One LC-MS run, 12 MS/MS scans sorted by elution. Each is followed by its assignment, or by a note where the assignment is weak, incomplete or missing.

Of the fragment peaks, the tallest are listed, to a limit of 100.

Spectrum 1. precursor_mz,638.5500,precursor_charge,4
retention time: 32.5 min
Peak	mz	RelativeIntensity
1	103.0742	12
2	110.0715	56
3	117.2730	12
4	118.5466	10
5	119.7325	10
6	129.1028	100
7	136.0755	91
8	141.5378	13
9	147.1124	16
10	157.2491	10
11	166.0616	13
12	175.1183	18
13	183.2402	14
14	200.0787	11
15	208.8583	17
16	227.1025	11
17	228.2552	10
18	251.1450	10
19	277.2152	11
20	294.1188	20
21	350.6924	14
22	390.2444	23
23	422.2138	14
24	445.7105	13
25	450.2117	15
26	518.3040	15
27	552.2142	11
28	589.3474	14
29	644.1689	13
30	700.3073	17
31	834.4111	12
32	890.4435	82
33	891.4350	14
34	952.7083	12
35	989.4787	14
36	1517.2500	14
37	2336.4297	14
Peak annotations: y1 = 175.1183 | y3 = 390.2444 | y4 = 518.3040 | y5 = 589.3474 | y8 = 890.4435 | y15^2+ = 834.4111 | b1 = 166.0616 | b2 = 294.1188 | b4 = 450.2117 | b13^2+ = 700.3073 | y4-NH3^2+ = 251.1450 | y6-H2O^2+ = 350.6924 | a4 = 422.2138 | imm H = 110.0715 | imm Y = 136.0755
Candidate peptides: {"[Formyl]-HQGVMVGM[Oxidation]GQKDSYVGDEAQSKR": "speculative, 20%", "[Formyl]-HQGVM[Oxidation]VGMGQKDSYVGDEAQSKR": "speculative, 20%"}
Positional isomers that this scan does not fully resolve.

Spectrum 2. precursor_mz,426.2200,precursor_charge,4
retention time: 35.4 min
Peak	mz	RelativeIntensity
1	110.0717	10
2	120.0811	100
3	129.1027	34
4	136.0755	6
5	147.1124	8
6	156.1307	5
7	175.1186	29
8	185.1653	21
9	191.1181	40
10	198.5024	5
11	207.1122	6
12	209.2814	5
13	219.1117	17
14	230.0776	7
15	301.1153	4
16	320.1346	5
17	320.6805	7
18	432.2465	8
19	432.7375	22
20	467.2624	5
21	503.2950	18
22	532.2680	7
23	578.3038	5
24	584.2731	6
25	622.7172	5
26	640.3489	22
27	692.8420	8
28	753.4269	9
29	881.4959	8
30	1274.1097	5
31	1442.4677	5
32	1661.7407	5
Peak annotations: y1 = 175.1186 | y4 = 503.2950 | y5 = 640.3489 | y5^2+ = 320.6805 | y6 = 753.4269 | y7 = 881.4959 | b2 = 219.1117 | y7-H2O^2+ = 432.2465 | y7-NH3^2+ = 432.7375 | a2 = 191.1181 | int. DN = 230.0776 | imm H = 110.0717 | imm F = 120.0811
Candidate peptides: {"AFVDNC[Carbamidomethyl]LQLHEAKR isolated at M+1": "fair, 80%", "AFVDN[Deamidated]C[Carbamidomethyl]LQLHEAKR": "speculative, 10%"}
Either deamidation, or the instrument picked a heavier isotope.

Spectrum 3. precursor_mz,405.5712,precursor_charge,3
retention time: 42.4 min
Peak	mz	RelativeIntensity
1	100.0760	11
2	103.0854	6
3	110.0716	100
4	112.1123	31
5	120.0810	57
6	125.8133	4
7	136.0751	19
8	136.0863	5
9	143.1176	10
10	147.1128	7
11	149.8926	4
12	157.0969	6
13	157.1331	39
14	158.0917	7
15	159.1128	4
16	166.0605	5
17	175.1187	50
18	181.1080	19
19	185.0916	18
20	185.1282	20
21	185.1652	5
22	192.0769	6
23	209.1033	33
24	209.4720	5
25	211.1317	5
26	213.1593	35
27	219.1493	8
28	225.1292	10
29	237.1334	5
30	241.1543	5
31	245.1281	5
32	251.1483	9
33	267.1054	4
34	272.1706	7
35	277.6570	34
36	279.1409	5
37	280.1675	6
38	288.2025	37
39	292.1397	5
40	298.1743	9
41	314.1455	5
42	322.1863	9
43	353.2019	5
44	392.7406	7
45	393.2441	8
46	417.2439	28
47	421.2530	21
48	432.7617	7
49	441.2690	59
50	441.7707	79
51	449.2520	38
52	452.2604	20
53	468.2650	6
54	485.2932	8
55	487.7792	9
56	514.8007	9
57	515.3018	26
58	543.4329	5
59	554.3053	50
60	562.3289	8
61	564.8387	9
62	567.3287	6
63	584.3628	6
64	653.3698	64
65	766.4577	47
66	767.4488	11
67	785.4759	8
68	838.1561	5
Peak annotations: y1 = 175.1187 | y2 = 288.2025 | y3 = 417.2439 | y4 = 554.3053 | y4^2+ = 277.6570 | y5 = 653.3698 | y6 = 766.4577 | y7^2+ = 452.2604 | y8^2+ = 487.7792 | b2 = 241.1543 | b4 = 449.2520 | b4^2+ = 225.1292 | b5 = 562.3289 | y1-NH3 = 158.0917 | a1 = 112.1123 | a2 = 213.1593 | a4 = 421.2530 | int. AH-CO = 181.1080 | int. AH = 209.1033 | int. VH = 237.1334 | int. HL = 251.1483 | int. AHL = 322.1863 | imm H = 110.0716
Candidate peptides: {"[Delta:H(2)C(2)]-ITAHLVHELR": "good, 85%"}
Cleavages seen: 8 of 9

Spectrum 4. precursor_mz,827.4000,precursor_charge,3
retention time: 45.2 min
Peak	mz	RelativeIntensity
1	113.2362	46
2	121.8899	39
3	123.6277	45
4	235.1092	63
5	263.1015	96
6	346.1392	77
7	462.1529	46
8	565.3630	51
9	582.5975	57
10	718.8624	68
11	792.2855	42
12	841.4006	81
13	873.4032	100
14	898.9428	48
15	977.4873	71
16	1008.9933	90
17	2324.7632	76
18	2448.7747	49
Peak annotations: y11^2+ = 718.8624 | y14^2+ = 873.4032 | y17^2+ = 1008.9933 | b2 = 263.1015 | b3-H2O = 346.1392 | a2 = 235.1092
Candidate peptides: {"DFTVSALHGDMDQKERDVIM[Oxidation]R isolated at M+1": "speculative, 35%", "DFTVSALHGDM[Oxidation]DQKERDVIMR isolated at M+1": "speculative, 25%"}
Positional isomers that this scan does not fully resolve.

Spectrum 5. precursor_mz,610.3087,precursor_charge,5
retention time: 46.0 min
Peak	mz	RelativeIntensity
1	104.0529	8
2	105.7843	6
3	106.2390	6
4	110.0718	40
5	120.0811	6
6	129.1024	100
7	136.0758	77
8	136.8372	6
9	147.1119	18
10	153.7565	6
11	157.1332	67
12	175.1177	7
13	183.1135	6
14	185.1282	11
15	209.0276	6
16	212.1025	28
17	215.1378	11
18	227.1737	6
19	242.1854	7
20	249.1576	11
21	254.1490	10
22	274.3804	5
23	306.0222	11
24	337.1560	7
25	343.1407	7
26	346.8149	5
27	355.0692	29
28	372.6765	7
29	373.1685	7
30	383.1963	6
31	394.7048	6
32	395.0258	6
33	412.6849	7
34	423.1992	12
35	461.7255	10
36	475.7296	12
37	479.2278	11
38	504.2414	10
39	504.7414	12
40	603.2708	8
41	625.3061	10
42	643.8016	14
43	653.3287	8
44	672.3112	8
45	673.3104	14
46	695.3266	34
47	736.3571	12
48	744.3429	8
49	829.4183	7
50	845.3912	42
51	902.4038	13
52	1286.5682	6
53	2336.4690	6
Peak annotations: none
Candidate peptides: not identified

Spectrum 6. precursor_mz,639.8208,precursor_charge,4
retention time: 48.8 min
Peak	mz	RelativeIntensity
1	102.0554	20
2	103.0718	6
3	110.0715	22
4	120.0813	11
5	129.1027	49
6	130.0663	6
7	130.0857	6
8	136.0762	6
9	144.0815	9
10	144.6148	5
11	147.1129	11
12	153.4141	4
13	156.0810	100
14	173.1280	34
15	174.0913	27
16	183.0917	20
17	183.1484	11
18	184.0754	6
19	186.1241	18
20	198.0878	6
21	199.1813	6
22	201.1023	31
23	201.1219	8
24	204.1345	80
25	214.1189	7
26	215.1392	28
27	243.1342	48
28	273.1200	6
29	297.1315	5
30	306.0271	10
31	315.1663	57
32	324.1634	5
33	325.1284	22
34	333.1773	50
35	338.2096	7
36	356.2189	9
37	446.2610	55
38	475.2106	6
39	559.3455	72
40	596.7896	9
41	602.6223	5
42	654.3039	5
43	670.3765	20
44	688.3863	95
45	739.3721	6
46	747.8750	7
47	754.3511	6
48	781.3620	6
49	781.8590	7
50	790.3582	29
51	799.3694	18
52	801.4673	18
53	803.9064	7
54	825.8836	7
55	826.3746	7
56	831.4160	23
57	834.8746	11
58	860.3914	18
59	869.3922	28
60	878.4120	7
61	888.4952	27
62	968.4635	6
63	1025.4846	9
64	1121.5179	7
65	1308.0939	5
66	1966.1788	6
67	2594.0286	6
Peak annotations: y1 = 147.1129 | y2 = 204.1345 | y3 = 333.1773 | y4 = 446.2610 | y5 = 559.3455 | y6 = 688.3863 | y7 = 801.4673 | y8 = 888.4952 | b15^2+ = 799.3694 | b16^2+ = 834.8746 | b17^2+ = 878.4120 | y1-H2O = 129.1027 | y1-NH3 = 130.0857 | y2-H2O = 186.1241 | y3-H2O = 315.1663 | y6-H2O = 670.3765 | b2-H2O = 325.1284 | b11-H2O^2+ = 654.3039 | b15-H2O^2+ = 790.3582 | b16-H2O^2+ = 825.8836 | b16-NH3^2+ = 826.3746 | b17-H2O^2+ = 869.3922 | a1 = 201.1023 | int. SL-CO = 173.1280 | int. SL = 201.1219 | int. LE-CO = 215.1392 | int. LE = 243.1342 | int. TGGG = 273.1200 | int. LEL-H2O = 338.2096 | int. LEL = 356.2189 | imm E = 102.0554 | imm H = 110.0715
Candidate peptides: {"[Acetyl]-WNTEDKVSHVSTGGGASLELLEGK": "tentative, 40%"}

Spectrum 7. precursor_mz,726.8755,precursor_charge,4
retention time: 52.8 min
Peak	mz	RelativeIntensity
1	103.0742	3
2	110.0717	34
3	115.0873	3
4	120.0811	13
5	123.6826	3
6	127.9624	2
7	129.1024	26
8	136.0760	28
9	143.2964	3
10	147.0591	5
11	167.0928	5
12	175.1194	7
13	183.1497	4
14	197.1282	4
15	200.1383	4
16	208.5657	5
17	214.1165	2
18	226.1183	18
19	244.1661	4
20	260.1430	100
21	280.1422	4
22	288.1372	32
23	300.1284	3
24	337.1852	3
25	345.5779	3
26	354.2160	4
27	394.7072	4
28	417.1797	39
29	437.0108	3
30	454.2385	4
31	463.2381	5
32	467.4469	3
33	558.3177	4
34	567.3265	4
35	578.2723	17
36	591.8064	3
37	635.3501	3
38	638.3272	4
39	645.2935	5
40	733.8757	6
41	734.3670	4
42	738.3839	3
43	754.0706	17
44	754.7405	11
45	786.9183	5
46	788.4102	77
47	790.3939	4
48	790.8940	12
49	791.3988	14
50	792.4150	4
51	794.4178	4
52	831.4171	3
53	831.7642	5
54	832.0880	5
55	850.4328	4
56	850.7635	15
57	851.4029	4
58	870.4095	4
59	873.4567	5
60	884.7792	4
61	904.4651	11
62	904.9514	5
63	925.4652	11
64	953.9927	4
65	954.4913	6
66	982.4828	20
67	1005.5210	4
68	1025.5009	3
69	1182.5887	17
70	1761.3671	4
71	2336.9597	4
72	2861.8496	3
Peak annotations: y1 = 175.1194 | y6 = 578.2723 | y8 = 788.4102 | y8^2+ = 394.7072 | y9 = 925.4652 | y9^2+ = 463.2381 | y10 = 982.4828 | y12 = 1182.5887 | y12^2+ = 591.8064 | y16^2+ = 733.8757 | y17^2+ = 790.8940 | y19^2+ = 904.4651 | y20^2+ = 953.9927 | y23^3+ = 754.0706 | y24^3+ = 792.4150 | b2 = 288.1372 | b3 = 417.1797 | b5 = 645.2935 | b7 = 870.4095 | y9-H2O^2+ = 454.2385 | a1 = 147.0591 | a2 = 260.1430 | int. VN = 214.1165 | int. PQ = 226.1183 | int. NGGA = 300.1284 | int. PQK = 354.2160 | int. PQKVN = 567.3265 | imm H = 110.0717 | y17^2+ isotope = 791.3988 | y20^2+ isotope = 954.4913
Candidate peptides: {"[Carbamyl]-MLEIDPQKVNINGGAVSLGHPIGMSGAR": "good, 85%"}
Cleavages seen: 15 of 27

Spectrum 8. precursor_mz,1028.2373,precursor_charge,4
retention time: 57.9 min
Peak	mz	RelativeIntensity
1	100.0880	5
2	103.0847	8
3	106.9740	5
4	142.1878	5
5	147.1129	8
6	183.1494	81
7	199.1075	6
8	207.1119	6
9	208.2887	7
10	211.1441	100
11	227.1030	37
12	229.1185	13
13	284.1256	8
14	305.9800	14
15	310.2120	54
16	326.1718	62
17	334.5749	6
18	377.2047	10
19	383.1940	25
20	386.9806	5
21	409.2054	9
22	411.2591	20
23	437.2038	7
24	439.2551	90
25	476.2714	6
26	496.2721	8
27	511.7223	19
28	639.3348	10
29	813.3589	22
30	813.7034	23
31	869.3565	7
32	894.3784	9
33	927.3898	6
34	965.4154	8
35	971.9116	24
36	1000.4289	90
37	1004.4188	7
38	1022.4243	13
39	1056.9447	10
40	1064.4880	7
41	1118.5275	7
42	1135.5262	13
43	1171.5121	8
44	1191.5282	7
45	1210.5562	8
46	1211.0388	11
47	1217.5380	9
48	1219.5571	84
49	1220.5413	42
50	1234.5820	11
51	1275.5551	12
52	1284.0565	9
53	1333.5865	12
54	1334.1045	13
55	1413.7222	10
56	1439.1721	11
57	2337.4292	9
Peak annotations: y1 = 147.1129 | y3 = 377.2047 | y4 = 476.2714 | y5 = 639.3348 | y8 = 1064.4880 | y14^2+ = 894.3784 | y16^2+ = 1000.4289 | y20^2+ = 1219.5571 | y20^3+ = 813.3589 | y21^2+ = 1284.0565 | y22^2+ = 1333.5865 | b8 = 965.4154 | b9 = 1022.4243 | b10 = 1135.5262 | b11 = 1234.5820 | y20-H2O^2+ = 1210.5562 | y20-NH3^2+ = 1211.0388 | y21-NH3^2+ = 1275.5551 | b9-H2O = 1004.4188 | b11-NH3 = 1217.5380 | a2 = 207.1119 | int. LVP = 310.2120 | int. VEP = 326.1718 | int. IPDG = 383.1940 | int. PIVE = 439.2551
Candidate peptides: {"YASIC[Carbamidomethyl]QQNGLVPIVEPEVIPDGDH[Carbamidomethyl]DLEHC[Carbamidomethyl]QYVTEK": "speculative, 10%", "YASIC[Carbamidomethyl]QQNGLVPIVEPEVIPDGD[Carbamidomethyl]HDLEHC[Carbamidomethyl]QYVTEK": "speculative, 5%", "YASIC[Carbamidomethyl]QQNGLVPIVEPEVIPDGDHD[Carbamidomethyl]LEHC[Carbamidomethyl]QYVTEK": "speculative, 5%", "YASIC[Carbamidomethyl]QQNGLVPIVEPEVIPDGDHDLE[Carbamidomethyl]HC[Carbamidomethyl]QYVTEK": "speculative, 5%"}
Positional isomers that this scan does not fully resolve.

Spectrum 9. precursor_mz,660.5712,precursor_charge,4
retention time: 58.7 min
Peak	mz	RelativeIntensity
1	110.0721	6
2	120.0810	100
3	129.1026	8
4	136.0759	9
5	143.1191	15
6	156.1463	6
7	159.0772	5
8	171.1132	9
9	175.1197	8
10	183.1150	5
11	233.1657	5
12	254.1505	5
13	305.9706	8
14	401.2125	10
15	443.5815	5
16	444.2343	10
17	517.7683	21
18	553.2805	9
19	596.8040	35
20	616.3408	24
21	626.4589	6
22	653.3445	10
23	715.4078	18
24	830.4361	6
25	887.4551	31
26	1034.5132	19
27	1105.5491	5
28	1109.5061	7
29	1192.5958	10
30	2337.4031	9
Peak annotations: y1 = 175.1197 | y5 = 616.3408 | y10 = 1192.5958 | y10^2+ = 596.8040 | y11^2+ = 653.3445 | imm F = 120.0810 | imm Y = 136.0759
Candidate peptides: {"GFPGYM[Oxidation]YTDLATIYERAGRVEGR isolated at M+1": "tentative, 55%", "GFP[Oxidation]GYMYTDLATIYERAGRVEGR isolated at M+1": "speculative, 5%"}
Positional isomers that this scan does not fully resolve.

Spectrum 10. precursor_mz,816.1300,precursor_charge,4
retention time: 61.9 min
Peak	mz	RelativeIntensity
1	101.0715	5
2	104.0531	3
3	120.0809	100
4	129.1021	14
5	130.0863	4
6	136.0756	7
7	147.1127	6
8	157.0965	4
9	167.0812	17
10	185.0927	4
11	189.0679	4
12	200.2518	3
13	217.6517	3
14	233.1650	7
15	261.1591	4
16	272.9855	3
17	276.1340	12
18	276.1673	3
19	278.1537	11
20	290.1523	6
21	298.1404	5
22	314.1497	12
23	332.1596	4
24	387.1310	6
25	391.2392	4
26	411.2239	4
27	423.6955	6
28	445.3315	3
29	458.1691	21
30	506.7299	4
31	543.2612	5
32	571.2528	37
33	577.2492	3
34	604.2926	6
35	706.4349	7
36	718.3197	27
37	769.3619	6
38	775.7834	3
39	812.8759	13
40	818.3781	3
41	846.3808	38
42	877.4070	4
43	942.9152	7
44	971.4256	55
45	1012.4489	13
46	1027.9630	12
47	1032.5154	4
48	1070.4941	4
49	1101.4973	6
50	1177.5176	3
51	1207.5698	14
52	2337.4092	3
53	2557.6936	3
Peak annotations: y1 = 147.1127 | y13^2+ = 769.3619 | y14^2+ = 812.8759 | y15^2+ = 877.4070 | y16^2+ = 942.9152 | y17^2+ = 971.4256 | y18^2+ = 1027.9630 | y19^2+ = 1101.4973 | b3 = 387.1310 | y1-H2O = 129.1021 | y1-NH3 = 130.0863 | y2-H2O = 276.1340 | int. GM = 189.0679 | int. LF = 261.1591 | imm M = 104.0531 | imm F = 120.0809 | imm Y = 136.0756
Candidate peptides: {"C[Carbamidomethyl]PETLFQPSFIGMESAGIH[Carbamidomethyl]ETTYNSIM[Oxidation]K": "speculative, 25%", "C[Carbamidomethyl]PETLFQPSFIGMESAGIHE[Carbamidomethyl]TTYNSIM[Oxidation]K": "speculative, 10%"}
Positional isomers that this scan does not fully resolve.

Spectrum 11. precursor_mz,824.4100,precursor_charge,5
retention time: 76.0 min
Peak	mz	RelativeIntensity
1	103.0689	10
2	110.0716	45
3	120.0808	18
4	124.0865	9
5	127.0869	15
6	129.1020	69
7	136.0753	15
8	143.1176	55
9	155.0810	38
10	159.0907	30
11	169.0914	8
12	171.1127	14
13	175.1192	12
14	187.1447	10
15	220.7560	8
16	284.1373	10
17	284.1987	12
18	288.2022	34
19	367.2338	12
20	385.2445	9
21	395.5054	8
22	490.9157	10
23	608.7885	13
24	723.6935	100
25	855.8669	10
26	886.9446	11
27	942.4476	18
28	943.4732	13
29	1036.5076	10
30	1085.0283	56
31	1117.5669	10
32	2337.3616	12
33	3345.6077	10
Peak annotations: y1 = 175.1192 | y2 = 288.2022 | y9^2+ = 608.7885 | y13^2+ = 886.9446 | b2 = 171.1127 | b3 = 284.1987 | b4 = 385.2445 | y14-H2O^2+ = 943.4732 | b4-H2O = 367.2338 | a2 = 143.1176 | imm H = 110.0716 | imm F = 120.0808 | imm Y = 136.0753 | imm W = 159.0907
Candidate peptides: {"GILTLKYPM[Oxidation]EHGIITNWDDMEKIWHHTFYNELR isolated at M+1": "speculative, 25%", "GILTLKYPMEHGIITNWDDM[Oxidation]EKIWHHTFYNELR isolated at M+1": "speculative, 25%", "GILTLKYPMEHGIITNW[Oxidation]DDMEKIWHHTFYNELR isolated at M+1": "speculative, 5%"}
Positional isomers that this scan does not fully resolve.

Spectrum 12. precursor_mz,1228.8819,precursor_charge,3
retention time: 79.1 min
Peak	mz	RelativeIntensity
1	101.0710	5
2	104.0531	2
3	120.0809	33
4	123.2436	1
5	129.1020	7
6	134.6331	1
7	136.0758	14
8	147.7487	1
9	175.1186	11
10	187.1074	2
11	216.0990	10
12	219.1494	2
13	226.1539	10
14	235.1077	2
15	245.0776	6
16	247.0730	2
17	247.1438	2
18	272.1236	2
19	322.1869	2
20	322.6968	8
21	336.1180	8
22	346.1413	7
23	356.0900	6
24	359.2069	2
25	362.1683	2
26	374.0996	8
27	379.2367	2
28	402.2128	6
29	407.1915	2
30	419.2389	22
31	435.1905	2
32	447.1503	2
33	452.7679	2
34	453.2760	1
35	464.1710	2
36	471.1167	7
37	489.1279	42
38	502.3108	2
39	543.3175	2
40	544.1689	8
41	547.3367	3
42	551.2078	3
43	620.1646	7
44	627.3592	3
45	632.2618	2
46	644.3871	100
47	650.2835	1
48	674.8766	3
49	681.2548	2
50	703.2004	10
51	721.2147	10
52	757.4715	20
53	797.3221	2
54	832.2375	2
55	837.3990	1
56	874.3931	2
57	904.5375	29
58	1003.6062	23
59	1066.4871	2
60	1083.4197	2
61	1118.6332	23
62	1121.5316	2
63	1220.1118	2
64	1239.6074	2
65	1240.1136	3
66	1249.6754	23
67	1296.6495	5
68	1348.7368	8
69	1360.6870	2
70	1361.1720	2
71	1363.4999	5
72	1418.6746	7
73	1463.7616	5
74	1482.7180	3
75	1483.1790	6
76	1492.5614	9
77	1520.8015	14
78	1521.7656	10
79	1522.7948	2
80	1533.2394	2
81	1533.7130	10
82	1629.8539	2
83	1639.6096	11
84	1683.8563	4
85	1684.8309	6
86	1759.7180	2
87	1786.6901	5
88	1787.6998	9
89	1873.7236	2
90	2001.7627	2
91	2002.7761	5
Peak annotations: y1 = 175.1186 | y2 = 322.1869 | y3 = 419.2389 | y4 = 547.3367 | y5 = 644.3871 | y5^2+ = 322.6968 | y6 = 757.4715 | y6^2+ = 379.2367 | y7 = 904.5375 | y7^2+ = 452.7679 | y8 = 1003.6062 | y8^2+ = 502.3108 | y9 = 1118.6332 | y10 = 1249.6754 | y11 = 1348.7368 | y11^2+ = 674.8766 | y12 = 1463.7616 | y13 = 1520.8015 | y14 = 1683.8563 | y20^2+ = 1239.6074 | y22^2+ = 1360.6870 | y24^2+ = 1482.7180 | y25^2+ = 1533.2394 | b3 = 374.0996 | b4 = 489.1279 | b5 = 620.1646 | b6 = 721.2147 | b11 = 1363.4999 | b12 = 1492.5614 | b13 = 1639.6096 | b14 = 1786.6901 | b15 = 1873.7236 | b16 = 2001.7627 | y3-NH3 = 402.2128 | y5-NH3 = 627.3592 | b3-H2O = 356.0900 | b4-H2O = 471.1167 | b6-H2O = 703.2004 | b7-H2O = 832.2375 | int. SQ = 216.0990 | int. VF-CO = 219.1494 | int. PK = 226.1539 | int. FS = 235.1077 | int. ED = 245.0776 | int. DM = 247.0730 | int. VF = 247.1438 | int. GDV = 272.1236 | int. YGD = 336.1180 | int. DVM = 346.1413 | int. DVF = 362.1683 | imm Q = 101.0710 | imm M = 104.0531 | imm F = 120.0809 | imm Y = 136.0758 | y20^2+ isotope = 1240.1136 | b14 isotope = 1787.6998 | b16 isotope = 2002.7761
Candidate peptides: {"C[Pyro-carbamidomethyl]TEDMTEDELREFFSQYGDVMDVFIPKPFR": "fair, 70%"}

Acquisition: Source species: Homo sapiens. The sample: run type: fraction series; material: kidney cortex biopsy, pooled; fraction: gel slice 15. Proteins were proteolysed with trypsin. Analysis was carried out on Q Exactive HF.